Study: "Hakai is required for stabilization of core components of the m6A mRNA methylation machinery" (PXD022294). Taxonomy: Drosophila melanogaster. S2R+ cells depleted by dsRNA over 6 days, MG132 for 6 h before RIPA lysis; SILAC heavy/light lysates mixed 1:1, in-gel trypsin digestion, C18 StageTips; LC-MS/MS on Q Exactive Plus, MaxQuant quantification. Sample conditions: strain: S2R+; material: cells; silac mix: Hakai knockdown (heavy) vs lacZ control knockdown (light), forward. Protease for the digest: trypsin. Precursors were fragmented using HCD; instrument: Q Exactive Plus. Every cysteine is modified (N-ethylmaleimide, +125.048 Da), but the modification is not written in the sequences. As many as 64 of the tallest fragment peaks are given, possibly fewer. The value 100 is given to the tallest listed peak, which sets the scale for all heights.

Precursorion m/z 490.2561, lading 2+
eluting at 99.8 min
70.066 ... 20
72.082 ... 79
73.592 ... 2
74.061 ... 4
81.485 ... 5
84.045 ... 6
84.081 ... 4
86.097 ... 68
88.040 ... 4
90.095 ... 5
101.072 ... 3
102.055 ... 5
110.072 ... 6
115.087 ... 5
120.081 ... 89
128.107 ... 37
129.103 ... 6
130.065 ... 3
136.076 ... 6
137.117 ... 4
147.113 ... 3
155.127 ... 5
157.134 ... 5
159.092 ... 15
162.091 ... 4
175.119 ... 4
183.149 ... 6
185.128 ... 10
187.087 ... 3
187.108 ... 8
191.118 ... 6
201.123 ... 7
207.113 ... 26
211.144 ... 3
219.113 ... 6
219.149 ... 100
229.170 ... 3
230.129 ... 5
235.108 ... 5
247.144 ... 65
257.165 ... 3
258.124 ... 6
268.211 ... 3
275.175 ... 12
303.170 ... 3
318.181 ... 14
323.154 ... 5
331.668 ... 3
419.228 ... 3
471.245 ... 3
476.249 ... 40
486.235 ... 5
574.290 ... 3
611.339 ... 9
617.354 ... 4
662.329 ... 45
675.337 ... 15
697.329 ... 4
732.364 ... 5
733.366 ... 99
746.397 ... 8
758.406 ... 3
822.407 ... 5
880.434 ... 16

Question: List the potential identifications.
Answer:
1) VFAWGSFR[Label:13C(6)15N(4)]: 99%

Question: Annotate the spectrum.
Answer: y1 (185.128); y3 (419.228); y4 (476.249); y5 (662.329); y5^2+ (331.668); y6 (733.366); y7 (880.434); b2 (247.144); b3 (318.181); y5-NH3^2+ (323.154); a2 (219.149); int(FA-CO) (191.118); int(SF-CO) (207.113); int(FA) (219.113); int(AW-CO) (230.129); int(SF) (235.108); int(AW) (258.124); immonium V (72.082); immonium F (120.081); immonium W (159.092)